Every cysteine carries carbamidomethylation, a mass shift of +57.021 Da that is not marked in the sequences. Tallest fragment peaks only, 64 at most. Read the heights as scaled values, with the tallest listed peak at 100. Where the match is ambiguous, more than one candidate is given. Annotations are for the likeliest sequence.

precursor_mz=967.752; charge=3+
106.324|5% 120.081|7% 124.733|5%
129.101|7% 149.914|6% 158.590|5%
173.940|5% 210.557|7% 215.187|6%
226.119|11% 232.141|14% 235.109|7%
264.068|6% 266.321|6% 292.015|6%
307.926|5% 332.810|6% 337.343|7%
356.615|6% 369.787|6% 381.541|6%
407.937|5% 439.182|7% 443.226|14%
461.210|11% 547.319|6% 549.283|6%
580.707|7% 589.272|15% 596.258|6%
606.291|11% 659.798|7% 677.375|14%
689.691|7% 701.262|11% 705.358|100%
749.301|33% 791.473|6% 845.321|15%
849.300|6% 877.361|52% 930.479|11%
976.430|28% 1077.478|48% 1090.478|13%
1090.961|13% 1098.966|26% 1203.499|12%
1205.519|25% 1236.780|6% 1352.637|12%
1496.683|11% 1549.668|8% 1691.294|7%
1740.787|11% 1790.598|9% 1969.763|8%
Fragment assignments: 232.141 is y2 | 461.210 is y4 | 589.272 is y5 | 749.301 is y6 | 877.361 is y7 | 439.182 is y7^2 | 976.430 is y8 | 1077.478 is y9 | 1205.519 is y10 | 1496.683 is y13 | 1098.966 is y19^2 | 443.226 is b4 | 606.291 is b5 | 705.358 is b6 | 930.479 is b8 | 1549.668 is b14 | 120.081 is b2-H2O^2 | 226.119 is internal PQ | 235.109 is internal SF | 701.262 is internal PQCAED
Sequence: KQADYVPQCAEDGSFQTVQCQNDGR (99%)
Mods: only the fixed ones; Protein: Thyroglobulin (TG, P01266); Observed mass: 2900.234 Da

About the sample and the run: Organism: Homo sapiens. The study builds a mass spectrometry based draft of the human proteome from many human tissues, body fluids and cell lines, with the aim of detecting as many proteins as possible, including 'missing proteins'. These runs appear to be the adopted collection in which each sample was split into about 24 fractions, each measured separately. Method used for fragmentation: HCD.